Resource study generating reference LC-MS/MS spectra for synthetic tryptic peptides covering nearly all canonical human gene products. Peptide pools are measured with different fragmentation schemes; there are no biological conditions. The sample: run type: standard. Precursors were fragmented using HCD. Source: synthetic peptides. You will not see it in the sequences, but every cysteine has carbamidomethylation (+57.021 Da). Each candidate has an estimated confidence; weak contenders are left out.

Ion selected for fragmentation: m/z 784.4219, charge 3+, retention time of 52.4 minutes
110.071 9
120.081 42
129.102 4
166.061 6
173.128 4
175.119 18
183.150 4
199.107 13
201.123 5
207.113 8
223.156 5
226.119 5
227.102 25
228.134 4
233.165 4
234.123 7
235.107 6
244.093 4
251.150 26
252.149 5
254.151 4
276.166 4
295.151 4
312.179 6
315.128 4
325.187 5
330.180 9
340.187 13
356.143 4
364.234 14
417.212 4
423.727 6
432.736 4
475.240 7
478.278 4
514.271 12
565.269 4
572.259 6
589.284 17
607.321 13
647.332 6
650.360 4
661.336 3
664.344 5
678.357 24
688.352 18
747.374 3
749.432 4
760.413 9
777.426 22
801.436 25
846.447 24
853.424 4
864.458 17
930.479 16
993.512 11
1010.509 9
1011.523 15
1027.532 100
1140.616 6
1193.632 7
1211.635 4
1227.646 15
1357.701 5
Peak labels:
175.119  y1
312.179  y2
475.240  y3
589.284  y4
688.352  y5
801.436  y6
930.479  y7
1027.532  y8
514.271  y8^2
1140.616  y9
1227.646  y10
251.150  b2
364.234  b3
478.278  b4
607.321  b5
678.357  b6
777.426  b7
864.458  b8
432.736  b8^2
1011.523  b9
1211.635  b11
572.259  y4-17
1010.509  y8-17
661.336  b6-17
846.447  b8-18
423.727  b8-18^2
993.512  b9-18
1193.632  b11-18
223.156  a2
650.360  a6
749.432  a7
173.128  internal LS-28
199.107  internal PE-28
201.123  internal LS
207.113  internal SF-28
227.102  internal PE
228.134  internal LN
235.107  internal SF
244.093  internal NE
315.128  internal NEA
340.187  internal LPE
110.071  imm(H)
120.081  imm(F)
Likeliest peptide: LHLNEAVSFLSLPELVNYHR
Match confidence: almost certain, 99%
Mods: none
Molecular formula: C108H167N29O30
Observed mass: 2350.244 Da
Order not fixed by the main ion series: L1-H2